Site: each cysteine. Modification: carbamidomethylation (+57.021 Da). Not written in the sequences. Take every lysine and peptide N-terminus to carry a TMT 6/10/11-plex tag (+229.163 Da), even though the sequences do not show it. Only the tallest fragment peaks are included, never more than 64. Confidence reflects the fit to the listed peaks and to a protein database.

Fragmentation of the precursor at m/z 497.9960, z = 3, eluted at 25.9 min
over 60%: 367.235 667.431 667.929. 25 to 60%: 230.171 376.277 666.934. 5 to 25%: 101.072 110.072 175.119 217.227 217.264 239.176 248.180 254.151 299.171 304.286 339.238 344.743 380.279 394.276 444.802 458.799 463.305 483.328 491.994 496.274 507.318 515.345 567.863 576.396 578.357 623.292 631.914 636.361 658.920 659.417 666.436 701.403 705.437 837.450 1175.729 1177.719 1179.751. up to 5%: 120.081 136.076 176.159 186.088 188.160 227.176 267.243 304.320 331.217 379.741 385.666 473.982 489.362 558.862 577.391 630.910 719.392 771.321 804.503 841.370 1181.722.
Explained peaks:
y1+: 376.28
y2+: 463.31
y3+: 576.40
y4+: 705.44
y5+: 804.50
b1+: 331.22
b2++: 344.74
b3++: 394.28
b4++: 458.80
b5++: 515.35
b6++: 558.86
precursor-H2O+++: 491.99
intact tag: 230.17
Leading candidate: TKVEISK
P(correct): 0.99
Alternatives: n/a
Formula: C59[13C]12H125N12[15N]3O18 | Monoisotopic mass: 1490.9641 Da | Precursor error: +1.4 ppm | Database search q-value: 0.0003 | Precursor neutral mass: 1490.966 Da | Residues the ladder does not order: none

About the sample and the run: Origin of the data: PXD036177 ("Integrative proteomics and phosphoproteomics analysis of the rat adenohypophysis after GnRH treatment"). The sample analysed here came from Rattus norvegicus. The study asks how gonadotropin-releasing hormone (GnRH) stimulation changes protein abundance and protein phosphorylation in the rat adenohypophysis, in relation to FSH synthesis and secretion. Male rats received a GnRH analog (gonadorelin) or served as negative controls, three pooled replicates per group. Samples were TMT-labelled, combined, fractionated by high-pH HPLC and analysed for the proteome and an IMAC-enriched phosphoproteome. Recorded for this sample: material: adenohypophysis; multiplexed conditions: negative control and GnRH (gonadorelin) treated. Proteolytic enzyme: trypsin. The mass spectrometer used was Q Exactive HF, with HCD as the fragmentation method.